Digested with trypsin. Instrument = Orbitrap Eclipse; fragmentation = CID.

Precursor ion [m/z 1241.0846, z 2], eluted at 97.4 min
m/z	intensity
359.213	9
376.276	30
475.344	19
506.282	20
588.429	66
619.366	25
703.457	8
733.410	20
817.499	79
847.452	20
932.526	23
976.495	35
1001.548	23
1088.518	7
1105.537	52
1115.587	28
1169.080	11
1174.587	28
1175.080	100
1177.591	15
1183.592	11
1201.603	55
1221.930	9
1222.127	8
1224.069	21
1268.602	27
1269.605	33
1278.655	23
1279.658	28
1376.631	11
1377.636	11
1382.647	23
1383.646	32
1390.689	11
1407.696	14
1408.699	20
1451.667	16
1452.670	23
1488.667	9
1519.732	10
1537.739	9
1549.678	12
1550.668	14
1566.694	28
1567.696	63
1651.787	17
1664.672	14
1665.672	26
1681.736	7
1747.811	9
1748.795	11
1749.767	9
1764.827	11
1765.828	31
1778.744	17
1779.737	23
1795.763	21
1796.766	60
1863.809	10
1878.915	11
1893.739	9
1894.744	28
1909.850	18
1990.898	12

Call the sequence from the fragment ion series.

The precursor ion at m/z 1241.0846 carries charge 2+, so its neutral mass is 2480.155 Da.

y ions read from the C-terminal end; the starting point is water plus a proton (19.018):
y1 376.276: +357.258 = K(+229.16)
y2 475.344: +99.068 = V
y3 588.429: +113.085 = L/I
y4 703.457: +115.028 = D
y5 817.499: +114.042 = N
y6 932.526: +115.027 = D
y(n) 1376.631: +444.105 = a stretch that the mass alone does not identify
Mass difference, last y ion to MH+: 1104.53 = a stretch that the mass alone does not identify

Take a proton (1.007) as the start and read the b series from the N-terminus:
b1 359.213: +358.206 = E with the terminal +229.16
b2 506.282: +147.069 = F
b3 619.366: +113.084 = L/I
b4 733.410: +114.044 = N
b5 847.452: +114.042 = N
b6 976.495: +129.043 = E
b7 1105.537: +129.042 = E
b8 1268.602: +163.065 = Y
b9 1382.647: +114.045 = N
b(n) 1664.672: +282.025 = a stretch that the mass alone does not identify
b(n) 1893.739: +229.067 = a gap, perhaps D + N
What remains between the final b ion and the whole peptide (MH+, less water)? 569.41 = a stretch that the mass alone does not identify

Given the precursor mass, the b ion at 1382.647 and the y ion at 932.526 break bonds that are 167.00 apart: S(+79.97)

Spectrum assigned to [+229.1629]-EFINNEEYNS[+79.9663]DNDIVK[+229.1629] (calc. 2480.151 Da). Caveat: nothing in these steps tells L from I.

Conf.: 0.99
Assigned peaks: b(1) = 359.21; y(1) = 376.28; y(2) = 475.34; b(2) = 506.28; y(3) = 588.43; b(3) = 619.37; y(4) = 703.46; b(4) = 733.41; y(5) = 817.50; b(5) = 847.45; y(6) = 932.53; b(6) = 976.50; y(7)-H3PO4 = 1001.55; b(7)-NH3 = 1088.52; b(7) = 1105.54; y(8)-H3PO4 = 1115.59; b(8) = 1268.60; b(8) isotope = 1269.61; y(9)-H3PO4 = 1278.66; y(9)-H3PO4 isotope = 1279.66; y(9) = 1376.63; y(9) isotope = 1377.64; b(9) = 1382.65; b(9) isotope = 1383.65; y(10)-H3PO4 = 1407.70; y(10)-H3PO4 isotope = 1408.70; b(10)-H3PO4 = 1451.67; b(10)-H3PO4 isotope = 1452.67; b(11)-H3PO4 = 1566.69; b(11) = 1664.67; b(11) isotope = 1665.67; y(13)-H3PO4 = 1764.83; b(13)-H3PO4 = 1795.76; b(13) = 1893.74